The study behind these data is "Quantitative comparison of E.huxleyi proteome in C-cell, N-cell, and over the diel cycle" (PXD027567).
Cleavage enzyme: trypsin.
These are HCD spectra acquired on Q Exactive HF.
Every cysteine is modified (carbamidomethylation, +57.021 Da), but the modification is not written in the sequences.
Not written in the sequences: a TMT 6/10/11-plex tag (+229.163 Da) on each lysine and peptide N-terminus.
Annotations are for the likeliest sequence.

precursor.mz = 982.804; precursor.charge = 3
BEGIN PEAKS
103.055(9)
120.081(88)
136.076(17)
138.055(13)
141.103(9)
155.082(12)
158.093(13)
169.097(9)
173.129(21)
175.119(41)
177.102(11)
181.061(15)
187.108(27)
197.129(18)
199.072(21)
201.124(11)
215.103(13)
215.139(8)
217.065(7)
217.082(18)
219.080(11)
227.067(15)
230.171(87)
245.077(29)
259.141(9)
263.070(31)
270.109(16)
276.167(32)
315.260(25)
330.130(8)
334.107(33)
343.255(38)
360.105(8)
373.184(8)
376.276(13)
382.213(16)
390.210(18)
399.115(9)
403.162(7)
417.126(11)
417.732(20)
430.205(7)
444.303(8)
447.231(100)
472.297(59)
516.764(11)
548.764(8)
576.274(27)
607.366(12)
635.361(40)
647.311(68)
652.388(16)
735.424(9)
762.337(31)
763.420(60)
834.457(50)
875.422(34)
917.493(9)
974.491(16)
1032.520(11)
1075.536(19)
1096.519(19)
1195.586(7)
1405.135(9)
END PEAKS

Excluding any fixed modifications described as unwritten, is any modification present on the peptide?
Yes, namely oxidation on M6.

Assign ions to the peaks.
m/z 175.119: y1
m/z 276.167: y2
m/z 390.210: y3
m/z 447.231: y4
m/z 576.274: y5
m/z 647.311: y6
m/z 762.337: y7
m/z 875.422: y8
m/z 974.491: y9
m/z 1075.536: y10
m/z 343.255: b1
m/z 472.297: b2
m/z 635.361: b3
m/z 763.420: b4
m/z 834.457: b5
m/z 1096.519: b7
m/z 1195.586: b8
m/z 158.093: y1-NH3
m/z 259.141: y2-NH3
m/z 373.184: y3-NH3
m/z 430.205: y4-NH3
m/z 917.493: b6-CH4SO
m/z 1032.520: b7-CH4SO
m/z 315.260: a1
m/z 444.303: a2
m/z 607.366: a3
m/z 735.424: a4
m/z 173.129: internal TV-CO
m/z 187.108: internal DV-CO
m/z 197.129: internal IT-H2O
m/z 201.124: internal TV
m/z 215.103: internal DV
m/z 215.139: internal IT
m/z 217.082: internal DE-CO
m/z 219.080: internal AM(ox)
m/z 227.067: internal DE-H2O
m/z 245.077: internal DE
m/z 263.070: internal M(ox)D
m/z 330.130: internal DVD
m/z 334.107: internal AM(ox)D
m/z 360.105: internal DED
m/z 417.126: internal DEDG
m/z 120.081: imm F
m/z 136.076: imm Y
m/z 230.171: whole tag

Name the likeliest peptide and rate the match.
  IEYQAM(ox)DVDEDGFITVLDAEGNTR | 99%